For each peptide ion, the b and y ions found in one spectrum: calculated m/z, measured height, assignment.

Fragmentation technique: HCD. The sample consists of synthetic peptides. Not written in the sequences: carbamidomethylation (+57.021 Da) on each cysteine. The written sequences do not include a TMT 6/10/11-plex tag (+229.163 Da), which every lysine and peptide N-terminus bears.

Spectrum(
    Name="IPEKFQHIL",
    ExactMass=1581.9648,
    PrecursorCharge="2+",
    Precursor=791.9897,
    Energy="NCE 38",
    Mz=np.array([245.186, 343.254, 382.245, 463.807, 537.342, 569.350, 601.371, 620.866, 657.372, 669.900, 726.442, 926.608, 1014.630, 1073.676, 1143.672, 1201.734, 1240.725]),
    rel=np.array([30, 989, 120, 50, 110, 60, 480, 100, 20, 999, 260, 40, 50, 40, 20, 100, 649]),
    ann=["y2", "b1", "y3", "b4++", "b5++", "b3", "b6++", "y8++", "y5", "b7++", "b8++", "b4", "y6", "b5", "y7", "b6", "y8"]
)

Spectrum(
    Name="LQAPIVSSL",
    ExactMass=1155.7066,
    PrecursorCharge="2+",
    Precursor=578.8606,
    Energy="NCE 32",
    Mz=np.array([132.102, 219.134, 306.166, 343.254, 405.234, 471.313, 542.350, 639.403, 752.487, 851.555, 938.587, 1025.619]),
    rel=np.array([120, 350, 110, 50, 10, 120, 789, 60, 999, 420, 130, 20]),
    ann=["y1", "y2", "y3", "b1", "y4", "b2", "b3", "b4", "b5", "b6", "b7", "b8"]
)

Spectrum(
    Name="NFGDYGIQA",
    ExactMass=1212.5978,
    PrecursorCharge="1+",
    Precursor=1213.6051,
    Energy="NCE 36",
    Mz=np.array([218.114, 344.213, 491.282, 548.303, 663.330, 826.393, 883.415, 996.499, 1124.557]),
    rel=np.array([10, 490, 180, 130, 999, 200, 480, 100, 40]),
    ann=["y2", "b1", "b2", "b3", "b4", "b5", "b6", "b7", "b8"]
)

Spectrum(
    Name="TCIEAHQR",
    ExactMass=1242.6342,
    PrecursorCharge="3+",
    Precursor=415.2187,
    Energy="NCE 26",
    Mz=np.array([175.119, 220.622, 256.140, 303.178, 320.662, 331.218, 440.236, 471.239, 491.249, 511.274, 535.269, 604.333, 640.316, 733.375, 753.400, 804.412]),
    rel=np.array([130, 370, 460, 380, 60, 70, 639, 90, 999, 919, 30, 609, 669, 450, 30, 180]),
    ann=["y1", "y3++", "y4++", "y2", "y5++", "b1", "y3", "b6++", "b2", "y4", "b7++", "b3", "y5", "b4", "y6", "b5"]
)

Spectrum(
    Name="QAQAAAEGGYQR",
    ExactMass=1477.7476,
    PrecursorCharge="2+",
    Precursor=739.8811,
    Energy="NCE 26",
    Mz=np.array([175.119, 358.229, 429.266, 523.262, 557.324, 580.284, 628.362, 699.399, 709.326, 770.436, 780.363, 851.401, 899.478, 922.438, 956.500, 1013.521, 1050.496, 1121.533, 1176.585, 1304.643]),
    rel=np.array([400, 809, 470, 60, 480, 999, 350, 350, 120, 280, 210, 320, 939, 370, 130, 240, 310, 699, 190, 230]),
    ann=["y1", "b1", "b2", "y4", "b3", "y5", "b4", "b5", "y6", "b6", "y7", "y8", "b7", "y9", "b8", "b9", "y10", "y11", "b10", "b11"]
)

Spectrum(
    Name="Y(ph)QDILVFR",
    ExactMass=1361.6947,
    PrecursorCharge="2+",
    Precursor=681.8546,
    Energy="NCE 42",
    Mz=np.array([175.119, 322.187, 421.256, 473.200, 534.340, 601.258, 647.424, 716.285, 762.451, 829.369, 890.509, 942.453, 1041.522, 1188.590]),
    rel=np.array([639, 230, 150, 150, 140, 90, 509, 999, 60, 430, 70, 270, 50, 50]),
    ann=["y1", "y2", "y3", "b1", "y4", "b2", "y5", "b3", "y6", "b4", "y7", "b5", "b6", "b7"]
)

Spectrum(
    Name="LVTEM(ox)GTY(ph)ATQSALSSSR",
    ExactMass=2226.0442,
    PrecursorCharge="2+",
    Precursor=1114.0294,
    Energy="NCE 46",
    Mz=np.array([175.119, 262.151, 343.254, 349.183, 436.215, 442.323, 543.370, 549.299, 620.336, 672.413, 707.368, 835.427, 936.474, 1007.512, 1250.541]),
    rel=np.array([280, 110, 999, 100, 120, 430, 240, 80, 90, 160, 70, 100, 30, 30, 20]),
    ann=["y1", "y2", "b1", "y3", "y4", "b2", "b3", "y5", "y6", "b4", "y7", "y8", "y9", "y10", "y11"]
)

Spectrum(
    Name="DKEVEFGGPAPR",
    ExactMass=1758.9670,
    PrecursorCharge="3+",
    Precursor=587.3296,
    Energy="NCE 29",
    Mz=np.array([175.119, 272.172, 345.197, 351.731, 416.252, 440.262, 465.787, 497.283, 530.308, 554.305, 603.842, 632.353, 660.864, 701.373, 708.396, 709.390, 744.909, 830.416, 929.484, 1058.526]),
    rel=np.array([100, 50, 130, 40, 480, 40, 330, 30, 729, 160, 190, 160, 519, 300, 430, 120, 999, 170, 130, 40]),
    ann=["y1", "y2", "b1", "b2++", "b3++", "y4", "b4++", "y5", "b5++", "y6", "b6++", "b7++", "b8++", "y7", "y11++", "b9++", "b10++", "y8", "y9", "y10"]
)

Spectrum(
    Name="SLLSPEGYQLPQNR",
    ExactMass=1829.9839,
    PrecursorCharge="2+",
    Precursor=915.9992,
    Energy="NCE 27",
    Mz=np.array([175.119, 289.162, 317.202, 430.286, 514.273, 543.370, 601.302, 627.357, 630.402, 755.416, 856.498, 913.519, 918.479, 975.501, 1076.583, 1104.543, 1201.596, 1204.641, 1288.628, 1317.725, 1401.712, 1514.796]),
    rel=np.array([200, 40, 390, 629, 519, 879, 40, 120, 999, 60, 240, 80, 40, 270, 80, 20, 440, 110, 310, 190, 120, 60]),
    ann=["y1", "y2", "b1", "b2", "y4", "b3", "y10++", "y5", "b4", "y6", "b6", "b7", "y7", "y8", "b8", "y9", "y10", "b9", "y11", "b10", "y12", "y13"]
)

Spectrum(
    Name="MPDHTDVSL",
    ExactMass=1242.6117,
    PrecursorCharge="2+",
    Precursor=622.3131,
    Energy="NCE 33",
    Mz=np.array([110.071, 132.102, 219.134, 355.678, 361.211, 406.202, 442.211, 463.716, 513.250, 556.766, 573.290, 710.349, 811.397, 926.424]),
    rel=np.array([40, 10, 40, 100, 30, 110, 20, 999, 200, 120, 110, 50, 20, 30]),
    ann=["H immonium", "y1", "y2", "b4++", "b1", "b5++", "y8++", "b6++", "b7++", "b8++", "b3", "b4", "b5", "b6"]
)

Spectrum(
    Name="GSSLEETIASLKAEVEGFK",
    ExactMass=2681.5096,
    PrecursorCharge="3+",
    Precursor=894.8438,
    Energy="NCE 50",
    Mz=np.array([287.192, 374.224, 376.276, 461.256, 523.344, 574.340, 580.366, 683.411, 703.382, 709.408, 808.477, 832.425, 837.988, 933.473, 937.519, 1008.556, 1046.557, 1117.594, 1204.626]),
    rel=np.array([360, 450, 490, 939, 130, 609, 330, 20, 999, 170, 130, 989, 30, 649, 50, 80, 210, 180, 90]),
    ann=["b1", "b2", "y1", "b3", "y2", "b4", "y3", "y8++", "b5", "y4", "y5", "b6", "b12++", "b7", "y6", "y7", "b8", "b9", "b10"]
)

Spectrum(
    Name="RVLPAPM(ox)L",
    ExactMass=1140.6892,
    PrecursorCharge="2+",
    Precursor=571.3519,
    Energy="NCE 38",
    Mz=np.array([132.102, 279.137, 348.242, 376.190, 383.760, 386.271, 432.287, 447.227, 485.340, 505.805, 544.280, 598.424, 695.477, 766.514]),
    rel=np.array([70, 170, 270, 659, 599, 200, 939, 20, 100, 300, 30, 280, 100, 999]),
    ann=["y1", "y2", "b4++", "y3", "b5++", "b1", "b6++", "y4", "b2", "b7++", "y5", "b3", "b4", "b5"]
)

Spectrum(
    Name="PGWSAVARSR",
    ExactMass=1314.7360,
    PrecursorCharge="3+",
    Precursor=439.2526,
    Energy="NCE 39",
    Mz=np.array([175.119, 209.630, 245.148, 262.151, 294.682, 330.201, 373.717, 384.244, 418.252, 466.757, 489.289, 495.267, 527.803, 570.324, 571.319, 588.358, 657.356, 659.395, 728.393, 746.427, 932.506, 989.528]),
    rel=np.array([999, 30, 60, 240, 110, 70, 150, 470, 50, 110, 170, 210, 90, 350, 739, 120, 390, 80, 370, 150, 30, 80]),
    ann=["y1", "y3++", "y4++", "y2", "y5++", "y6++", "y7++", "b2", "y3", "y8++", "y4", "y9++", "b8++", "b3", "b9++", "y5", "b4", "y6", "b5", "y7", "y8", "y9"]
)